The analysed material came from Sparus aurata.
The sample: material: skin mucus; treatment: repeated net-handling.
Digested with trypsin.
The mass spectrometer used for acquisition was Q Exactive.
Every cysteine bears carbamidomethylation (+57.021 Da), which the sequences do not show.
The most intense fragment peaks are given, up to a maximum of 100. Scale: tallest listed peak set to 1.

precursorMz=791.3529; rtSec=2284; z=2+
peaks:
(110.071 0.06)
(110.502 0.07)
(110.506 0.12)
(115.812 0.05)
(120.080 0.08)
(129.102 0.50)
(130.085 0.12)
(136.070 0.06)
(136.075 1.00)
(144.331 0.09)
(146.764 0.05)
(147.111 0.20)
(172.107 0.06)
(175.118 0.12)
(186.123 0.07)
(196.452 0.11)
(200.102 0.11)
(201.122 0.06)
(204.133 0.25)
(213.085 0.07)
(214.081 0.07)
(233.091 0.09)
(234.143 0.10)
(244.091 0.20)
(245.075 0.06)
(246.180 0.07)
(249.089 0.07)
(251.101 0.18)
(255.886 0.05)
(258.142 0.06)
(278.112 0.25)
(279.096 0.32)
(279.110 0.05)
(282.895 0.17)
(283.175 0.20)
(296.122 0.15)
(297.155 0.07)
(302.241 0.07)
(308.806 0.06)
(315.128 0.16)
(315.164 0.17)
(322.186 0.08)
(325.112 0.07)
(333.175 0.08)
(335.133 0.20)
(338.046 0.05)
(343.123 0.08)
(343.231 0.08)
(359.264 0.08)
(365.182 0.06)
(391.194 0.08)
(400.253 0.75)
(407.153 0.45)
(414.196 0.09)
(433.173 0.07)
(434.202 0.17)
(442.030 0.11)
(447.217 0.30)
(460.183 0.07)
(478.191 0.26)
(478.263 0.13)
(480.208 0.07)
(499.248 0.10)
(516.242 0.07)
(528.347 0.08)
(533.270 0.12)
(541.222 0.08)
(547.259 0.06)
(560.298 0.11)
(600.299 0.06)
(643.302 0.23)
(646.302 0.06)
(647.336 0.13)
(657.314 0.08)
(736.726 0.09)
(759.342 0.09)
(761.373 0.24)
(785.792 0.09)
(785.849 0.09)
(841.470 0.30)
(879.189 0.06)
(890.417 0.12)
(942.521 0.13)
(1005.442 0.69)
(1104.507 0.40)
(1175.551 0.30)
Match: YDQAVDENSLNEGK - very high
Modifications: none
Monoisotopic mass: 1580.6954 Da
Mass error: -2.7 ppm
Intensity explained: 53%
Backbone bonds with an ion: 12 of 13
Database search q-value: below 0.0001
Protein: hexokinase (LOC115585176, A0A671VZJ5)
Location: 729-742
Species: Sparus aurata
Measured neutral mass: 1580.691 Da
Order not fixed by the main ion series: Y1-D2
Ion assignments: 147.11 = y1 | 204.13 = y2 | 333.18 = y3 | 447.22 = y4 | 560.30 = y5 | 647.34 = y6 | 761.37 = y7 | 890.42 = y8 | 1005.44 = y9 | 1104.51 = y10 | 1175.55 = y11 | 279.10 = b2 | 407.15 = b3 | 478.19 = b4 | 129.10 = y1-18 | 130.09 = y1-17 | 186.12 = y2-18 | 315.16 = y3-18 | 643.30 = y12-18^2+ | 460.18 = b4-18 | 251.10 = a2 | 172.11 = QA-28 internal | 200.10 = QA internal | 201.12 = SL internal | 244.09 = DQ internal | 245.08 = DE internal | 315.13 = DQA internal | 414.20 = DQAV internal | 136.08 = imm Y